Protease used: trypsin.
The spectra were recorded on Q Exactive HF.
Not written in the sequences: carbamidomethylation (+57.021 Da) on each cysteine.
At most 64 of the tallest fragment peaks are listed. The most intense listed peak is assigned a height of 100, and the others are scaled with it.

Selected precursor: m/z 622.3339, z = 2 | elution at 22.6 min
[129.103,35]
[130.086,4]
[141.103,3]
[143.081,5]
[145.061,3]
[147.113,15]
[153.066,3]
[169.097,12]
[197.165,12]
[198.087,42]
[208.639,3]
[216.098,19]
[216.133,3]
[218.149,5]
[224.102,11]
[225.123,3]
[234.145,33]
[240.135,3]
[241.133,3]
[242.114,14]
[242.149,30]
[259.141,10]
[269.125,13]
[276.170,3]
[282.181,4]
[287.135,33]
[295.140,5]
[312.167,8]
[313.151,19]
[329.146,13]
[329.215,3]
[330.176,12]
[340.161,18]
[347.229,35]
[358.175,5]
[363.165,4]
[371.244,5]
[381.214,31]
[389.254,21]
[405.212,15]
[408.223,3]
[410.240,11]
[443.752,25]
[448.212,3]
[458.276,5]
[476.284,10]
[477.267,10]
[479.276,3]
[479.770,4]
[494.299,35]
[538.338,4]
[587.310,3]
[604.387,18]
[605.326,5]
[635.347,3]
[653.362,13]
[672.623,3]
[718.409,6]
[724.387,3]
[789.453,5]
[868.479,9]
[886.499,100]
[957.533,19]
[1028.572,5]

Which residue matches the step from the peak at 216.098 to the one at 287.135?
For a gap of 71.037, the match is alanine (A), with residue mass 71.037.

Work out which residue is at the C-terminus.
K, lysine.

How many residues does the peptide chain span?
Residue count: 13.

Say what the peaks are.
y1-H2O at 129.103 | y1-NH3 at 130.086 | internal AP-CO at 141.103 | internal AA at 143.081 | b2 at 145.061 | y1 at 147.113 | internal AP at 169.097 | b3-H2O at 198.087 | b3 at 216.098 | y2-H2O at 216.133 | y2 at 234.145 | internal AAP at 240.135 | internal LQ at 242.149 | a4 at 259.141 | b4-H2O at 269.125 | internal PAL at 282.181 | b4 at 287.135 | a5 at 330.176 | b5-H2O at 340.161 | b5 at 358.175 | internal PALQ at 410.240 | y8++ at 443.752 | y4 at 477.267 | y9++ at 479.276 | internal PALQK at 538.338 | y5-H2O at 587.310 | y5 at 605.326 | internal PALQKD at 653.362 | y6 at 718.409 | y7 at 789.453 | y8 at 886.499 | y9 at 957.533 | y10 at 1028.572

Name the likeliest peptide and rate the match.
GSAAAPALQKDSK
Match probability: 0.99
Not ruled out: none close

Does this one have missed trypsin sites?
1 skipped, after K10.

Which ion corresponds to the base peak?
The ion observed at m/z 886.499 is y8. It represents the last 8 residues (PALQKDSK), charge 1+.

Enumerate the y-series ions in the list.
y1, y2, y4, y5, y6, y7, y8, y9 and y10.